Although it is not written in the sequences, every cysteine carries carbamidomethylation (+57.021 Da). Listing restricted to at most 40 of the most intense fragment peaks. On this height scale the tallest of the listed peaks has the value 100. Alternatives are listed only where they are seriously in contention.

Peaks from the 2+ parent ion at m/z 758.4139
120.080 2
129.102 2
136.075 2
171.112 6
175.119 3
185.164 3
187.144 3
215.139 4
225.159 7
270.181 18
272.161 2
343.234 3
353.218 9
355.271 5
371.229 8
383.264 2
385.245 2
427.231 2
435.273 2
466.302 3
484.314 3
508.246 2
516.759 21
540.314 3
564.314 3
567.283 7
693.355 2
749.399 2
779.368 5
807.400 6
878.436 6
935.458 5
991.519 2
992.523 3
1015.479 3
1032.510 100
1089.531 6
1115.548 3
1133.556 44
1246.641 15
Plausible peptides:
1) IGVITPQNEEFLR	very high, 99%
Modifications: none; Error: +2.6 ppm; Share of listed intensity explained: 83%; Cleavages seen: 10 of 12; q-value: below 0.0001; Source protein: DUF7887 domain-containing protein (KIW84_040311, A0A9D4X6R6); Residues: 76-88; Species: Pisum sativum; Precursor neutral mass: 1514.813 Da; Residues the ladder does not order: I1-G2, F11-L12
Peak annotations: 1032.510 [y(8)]; 1133.556 [y(9)]; 516.759 [y(8)^2+]; 270.181 [b(3)]; 1246.641 [y(10)]; 371.229 [int GVIT]; 567.283 [y(9)^2+]; 807.400 [y(6)]; 171.112 [b(2)]; 935.458 [y(7)]; 355.271 [a(4)]; 215.139 [int IT]; 466.302 [b(5)-H2O]; 564.314 [y(4)]; 175.119 [y(1)]; 1115.548 [y(9)-H2O]; 1015.479 [y(8)-NH3]; 187.144 [int IT-CO]; 484.314 [b(5)]; 383.264 [b(4)]; 435.273 [y(3)]; 693.355 [y(5)]; 120.080 [immonium F]; 508.246 [y(8)-NH3^2+]; 749.399 [p-H2O^2+]

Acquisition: The biological material was derived from Lathyrus oleraceus. The sample: material: chloroplast membrane fraction; extract: sucrose gradient membrane fraction, in-gel tryptic digest. The peptides result from digestion with trypsin. Note that the instrument was Orbitrap Eclipse.